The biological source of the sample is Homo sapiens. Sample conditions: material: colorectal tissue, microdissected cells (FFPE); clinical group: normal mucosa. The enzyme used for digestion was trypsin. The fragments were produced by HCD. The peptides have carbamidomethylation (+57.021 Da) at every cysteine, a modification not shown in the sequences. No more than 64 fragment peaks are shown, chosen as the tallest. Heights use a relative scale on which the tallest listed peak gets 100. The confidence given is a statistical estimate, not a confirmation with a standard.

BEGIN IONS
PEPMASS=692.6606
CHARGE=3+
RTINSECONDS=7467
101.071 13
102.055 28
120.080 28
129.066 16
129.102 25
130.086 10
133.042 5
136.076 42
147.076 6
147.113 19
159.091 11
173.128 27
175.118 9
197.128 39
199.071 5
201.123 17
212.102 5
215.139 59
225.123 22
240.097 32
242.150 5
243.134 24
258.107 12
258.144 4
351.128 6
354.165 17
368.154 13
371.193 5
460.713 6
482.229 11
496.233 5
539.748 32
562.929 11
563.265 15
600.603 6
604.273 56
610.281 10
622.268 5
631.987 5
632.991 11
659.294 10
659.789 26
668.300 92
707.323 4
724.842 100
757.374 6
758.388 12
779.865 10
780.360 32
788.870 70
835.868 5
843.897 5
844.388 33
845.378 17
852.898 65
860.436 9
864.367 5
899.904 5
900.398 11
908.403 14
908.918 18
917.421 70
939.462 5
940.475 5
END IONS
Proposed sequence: ELEQQLQESAREAEMER
Estimated confidence: very high, 99%
Alternatives: none
PTMs: none
Calculated mass: 2074.9589 Da
Precursor mass error: +0.5 ppm
Share of listed intensity explained: 65%
Bonds covered: 10 of 16
Taxon: Homo sapiens
Measured neutral mass: 2074.960 Da
Residues the ladder does not order: E1-L2, R11-E16
Ion assignments:
101.071: imm(Q)
102.055: a1+
175.118: y1+
215.139: a2+
225.123: b2-H2O+
240.097: int. EQ-H2O
242.150: int. QL
243.134: b2+
258.107: int. EQ
354.165: b3-H2O+
371.193: int. LEQ
460.713: y7++
496.233: y8++
539.748: y9++
604.273: y10++
610.281: b5-H2O+
659.294: y11-H2O++
659.789: y11-NH3++
668.300: y11++
724.842: y12++
779.865: y13-H2O++
780.360: y13-NH3++
788.870: y13++
843.897: y14-H2O++
844.388: y14-NH3++
852.898: y14++
917.421: y15++